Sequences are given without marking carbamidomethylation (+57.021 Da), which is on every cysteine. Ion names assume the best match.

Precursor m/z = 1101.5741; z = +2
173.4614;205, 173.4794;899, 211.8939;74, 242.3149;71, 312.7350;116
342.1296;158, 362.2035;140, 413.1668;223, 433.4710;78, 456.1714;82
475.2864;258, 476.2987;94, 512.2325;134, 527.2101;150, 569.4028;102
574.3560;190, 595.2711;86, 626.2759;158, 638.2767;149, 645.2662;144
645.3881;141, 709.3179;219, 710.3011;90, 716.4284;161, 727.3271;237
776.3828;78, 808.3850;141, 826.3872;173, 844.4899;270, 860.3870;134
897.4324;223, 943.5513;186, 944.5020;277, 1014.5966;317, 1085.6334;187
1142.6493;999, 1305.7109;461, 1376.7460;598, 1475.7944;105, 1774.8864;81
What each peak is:
1142.6493,y12
1376.7460,y14
1305.7109,y13
1014.5966,y10
944.5020,y19++
844.4899,y8
475.2864,y4
727.3271,b7
413.1668,int(PDEA)
897.4324,b9
709.3179,b7-H2O
574.3560,y5
1085.6334,y11
943.5513,y9
826.3872,b8
716.4284,y7
342.1296,int(PDE)
638.2767,b6-H2O
808.3850,b8-H2O
645.3881,y6
362.2035,y3
512.2325,int(PDEAV)
1475.7944,y15
710.3011,b7-NH3
456.1714,int(NPDE)
Plausible peptides:
- SINPDEAVAYGAAVQAAVLTNK (99%)
Monoisotopic mass: 2201.1328 Da; Precursor mass error: +0.4 ppm; Matched intensity: 71%; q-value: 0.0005

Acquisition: Organism of origin: Schizosaccharomyces japonicus. The protein sample was treated with trypsin for digestion. Run on Orbitrap Fusion, fragmented with HCD.